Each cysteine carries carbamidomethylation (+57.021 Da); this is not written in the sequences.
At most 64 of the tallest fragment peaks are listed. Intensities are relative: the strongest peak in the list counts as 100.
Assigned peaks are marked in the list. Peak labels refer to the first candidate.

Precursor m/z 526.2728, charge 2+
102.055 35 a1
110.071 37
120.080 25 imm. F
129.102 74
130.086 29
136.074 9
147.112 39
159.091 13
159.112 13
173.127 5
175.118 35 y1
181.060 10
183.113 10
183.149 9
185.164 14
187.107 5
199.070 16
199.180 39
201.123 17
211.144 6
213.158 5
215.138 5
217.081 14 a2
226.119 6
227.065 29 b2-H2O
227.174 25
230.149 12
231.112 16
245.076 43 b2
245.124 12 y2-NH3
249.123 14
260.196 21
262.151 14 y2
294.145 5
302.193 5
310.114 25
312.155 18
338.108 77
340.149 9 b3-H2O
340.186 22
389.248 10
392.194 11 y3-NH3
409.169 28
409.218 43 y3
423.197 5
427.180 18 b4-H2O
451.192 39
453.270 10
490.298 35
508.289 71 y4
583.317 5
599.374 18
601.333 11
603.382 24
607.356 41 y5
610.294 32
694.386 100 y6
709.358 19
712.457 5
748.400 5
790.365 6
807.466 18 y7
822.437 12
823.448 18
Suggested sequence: EDISVVFSR
Probability: 0.99
Monoisotopic mass: 1050.5346 Da
Mass error: -3.4 ppm
Protein match: Transcription factor RelB (RELB, Q01201)
Position in protein: 331-339
Neutral mass: 1050.531 Da
Residues the ladder does not order: E1-D2

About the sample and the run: The sample material stems from Homo sapiens. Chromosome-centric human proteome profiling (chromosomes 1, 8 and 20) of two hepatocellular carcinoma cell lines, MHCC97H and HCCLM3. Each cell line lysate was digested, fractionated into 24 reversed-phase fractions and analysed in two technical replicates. The sample: run type: fraction series; strain: HCCLM3; material: cells; health: hepatocellular carcinoma; method: Q Exactive, data-dependent LC-MS/MS. The technique used to fragment the peptides was HCD.